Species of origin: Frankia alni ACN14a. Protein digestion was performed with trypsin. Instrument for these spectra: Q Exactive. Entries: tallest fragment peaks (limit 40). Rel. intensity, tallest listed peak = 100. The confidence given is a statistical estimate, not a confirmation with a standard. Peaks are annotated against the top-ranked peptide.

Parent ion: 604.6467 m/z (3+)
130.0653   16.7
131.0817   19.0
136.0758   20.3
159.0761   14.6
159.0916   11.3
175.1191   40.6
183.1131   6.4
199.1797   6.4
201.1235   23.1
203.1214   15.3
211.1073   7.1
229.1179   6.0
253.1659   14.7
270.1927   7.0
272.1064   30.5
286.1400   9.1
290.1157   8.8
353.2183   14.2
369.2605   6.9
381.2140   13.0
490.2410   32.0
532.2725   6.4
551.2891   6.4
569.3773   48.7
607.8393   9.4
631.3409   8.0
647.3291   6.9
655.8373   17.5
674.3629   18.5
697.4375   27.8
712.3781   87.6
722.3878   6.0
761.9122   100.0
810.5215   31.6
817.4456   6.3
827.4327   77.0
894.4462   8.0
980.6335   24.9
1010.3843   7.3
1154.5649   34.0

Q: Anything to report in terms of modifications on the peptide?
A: No reportable modification.

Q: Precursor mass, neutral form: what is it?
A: The expression (m/z − 1.00728) × 3 evaluates to 1810.918 Da.

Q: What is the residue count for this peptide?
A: Residues: 15.

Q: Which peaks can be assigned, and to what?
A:
ion	m/z
y1 +R	175.12
y3 +WE	490.24
y5 +AI	674.36
y7 +GY	894.45
y9 +PY	1154.56
y10 2+ +R	655.84
y11 2+ +I	712.38
y12 2+ +V	761.91
y13 2+ +M	827.43
b2 +GT	159.08
b3 +M	290.12
y10-NH3 2+	647.33
b3-H2O	272.11
a2	131.08
internal IR	270.19
internal VIR	369.26
imm Y	136.08
imm W	159.09

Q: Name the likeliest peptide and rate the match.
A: GTMVIRPYGYAIWER
ID confidence: confident, 99%